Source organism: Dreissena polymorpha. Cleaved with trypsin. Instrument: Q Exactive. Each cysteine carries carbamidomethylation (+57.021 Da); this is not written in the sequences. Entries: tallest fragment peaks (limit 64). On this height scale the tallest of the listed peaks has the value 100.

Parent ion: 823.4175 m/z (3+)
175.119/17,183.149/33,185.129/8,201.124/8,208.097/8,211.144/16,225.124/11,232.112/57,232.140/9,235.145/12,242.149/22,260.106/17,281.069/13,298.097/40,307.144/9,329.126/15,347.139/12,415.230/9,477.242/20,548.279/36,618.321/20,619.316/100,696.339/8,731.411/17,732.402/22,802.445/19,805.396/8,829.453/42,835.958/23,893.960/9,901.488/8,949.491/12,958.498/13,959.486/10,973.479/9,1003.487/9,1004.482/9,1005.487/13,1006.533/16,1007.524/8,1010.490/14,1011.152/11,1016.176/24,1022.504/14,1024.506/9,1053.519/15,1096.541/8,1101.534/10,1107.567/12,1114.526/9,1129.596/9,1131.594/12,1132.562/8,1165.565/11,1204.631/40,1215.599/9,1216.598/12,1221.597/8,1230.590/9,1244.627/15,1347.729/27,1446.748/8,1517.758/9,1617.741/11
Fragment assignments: y1 at 175.119 | a2 at 232.112 | y2 at 232.140 | internal ALG at 242.149 | b2 at 260.106 | b3-H2O at 329.126 | b3 at 347.139 | y6 at 618.321 | y7 at 731.411 | y8 at 802.445 | b9-H2O at 1004.482 | b9-NH3 at 1005.487 | y10 at 1006.533 | b9 at 1022.504 | y21-NH3++ at 1096.541 | y11 at 1107.567 | y12 at 1204.631 | y14 at 1446.748 | y15 at 1517.758
Assignment: CVSIFTDKANQPTGFALGSIEGR
ID confidence: 0.90
PTMs: only the fixed ones
Molecular formula: C107H170N30O35S
Calculated mass: 2467.2166 Da
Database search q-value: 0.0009
From protein: mRNA export factor (DPMN_056770, A0A9D4CSB4)
Protein's organism: Dreissena polymorpha